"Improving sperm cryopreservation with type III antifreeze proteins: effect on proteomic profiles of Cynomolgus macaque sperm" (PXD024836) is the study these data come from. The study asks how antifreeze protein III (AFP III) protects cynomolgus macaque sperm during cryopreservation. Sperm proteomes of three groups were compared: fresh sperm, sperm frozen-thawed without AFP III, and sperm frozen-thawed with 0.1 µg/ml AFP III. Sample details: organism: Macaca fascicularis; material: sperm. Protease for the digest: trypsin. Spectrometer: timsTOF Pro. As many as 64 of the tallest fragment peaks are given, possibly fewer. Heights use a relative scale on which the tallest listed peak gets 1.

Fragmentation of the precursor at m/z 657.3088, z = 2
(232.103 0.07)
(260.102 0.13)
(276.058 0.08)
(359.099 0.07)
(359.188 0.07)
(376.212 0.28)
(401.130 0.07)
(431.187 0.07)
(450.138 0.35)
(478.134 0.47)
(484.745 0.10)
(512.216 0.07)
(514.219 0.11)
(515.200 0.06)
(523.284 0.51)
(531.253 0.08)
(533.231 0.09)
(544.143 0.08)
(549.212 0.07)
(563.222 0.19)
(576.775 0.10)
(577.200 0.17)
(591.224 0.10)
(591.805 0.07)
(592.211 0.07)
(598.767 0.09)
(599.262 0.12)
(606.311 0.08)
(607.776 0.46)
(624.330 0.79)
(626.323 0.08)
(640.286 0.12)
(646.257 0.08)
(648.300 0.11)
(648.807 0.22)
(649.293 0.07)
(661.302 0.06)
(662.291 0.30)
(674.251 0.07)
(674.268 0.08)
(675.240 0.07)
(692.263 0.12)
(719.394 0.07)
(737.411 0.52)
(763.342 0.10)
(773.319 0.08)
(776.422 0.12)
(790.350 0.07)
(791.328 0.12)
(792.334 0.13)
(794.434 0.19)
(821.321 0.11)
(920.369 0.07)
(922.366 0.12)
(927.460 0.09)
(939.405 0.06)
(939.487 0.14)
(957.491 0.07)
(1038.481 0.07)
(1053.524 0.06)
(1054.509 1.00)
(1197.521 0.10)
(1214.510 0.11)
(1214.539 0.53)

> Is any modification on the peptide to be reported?
Yes, carbamidomethylation on C2 and ammonia loss on N3.

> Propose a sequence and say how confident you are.
VC(cam)N(-nh3)YGLTFTQK
Reliability: 0.90

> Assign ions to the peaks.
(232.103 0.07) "?"
(260.102 0.13) "b2"
(276.058 0.08) "?"
(359.099 0.07) "?"
(359.188 0.07) "y3-17"
(376.212 0.28) "y3"
(401.130 0.07) "?"
(431.187 0.07) "N(-nh3)YGL internal"
(450.138 0.35) "?"
(478.134 0.47) "C(cam)N(-nh3)YG internal"
(484.745 0.10) "?"
(512.216 0.07) "?"
(514.219 0.11) "?"
(515.200 0.06) "?"
(523.284 0.51) "y4"
(531.253 0.08) "?"
(533.231 0.09) "?"
(544.143 0.08) "?"
(549.212 0.07) "?"
(563.222 0.19) "?"
(576.775 0.10) "?"
(577.200 0.17) "b5"
(591.224 0.10) "?"
(591.805 0.07) "?"
(592.211 0.07) "?"
(598.767 0.09) "y10-18(2+)"
(599.262 0.12) "y10-17(2+)"
(606.311 0.08) "y5-18"
(607.776 0.46) "y10(2+)"
(624.330 0.79) "y5"
(626.323 0.08) "?"
(640.286 0.12) "?"
(646.257 0.08) "?"
(648.300 0.11) "precursor-18(2+)"
(648.807 0.22) "?"
(649.293 0.07) "?"
(661.302 0.06) "?"
(662.291 0.30) "?"
(674.251 0.07) "?"
(674.268 0.08) "?"
(675.240 0.07) "?"
(692.263 0.12) "?"
(719.394 0.07) "y6-18"
(737.411 0.52) "y6"
(763.342 0.10) "?"
(773.319 0.08) "b7-18"
(776.422 0.12) "y7-18"
(790.350 0.07) "?"
(791.328 0.12) "b7"
(792.334 0.13) "?"
(794.434 0.19) "y7"
(821.321 0.11) "?"
(920.369 0.07) "?"
(922.366 0.12) "?"
(927.460 0.09) "?"
(939.405 0.06) "?"
(939.487 0.14) "y8-18"
(957.491 0.07) "y8"
(1038.481 0.07) "?"
(1053.524 0.06) "?"
(1054.509 1.00) "y9"
(1197.521 0.10) "y10-17"
(1214.510 0.11) "?"
(1214.539 0.53) "y10"

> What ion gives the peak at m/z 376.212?
m/z 376.212: y3, the last 3 residues (TQK), charge 1+.

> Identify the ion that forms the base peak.
The identity of the m/z 1054.509 peak is y9: the last 9 residues (NYGLTFTQK), charge 1+.

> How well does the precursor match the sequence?
The mass error is -6.9 ppm, as the calculated m/z is 657.3134.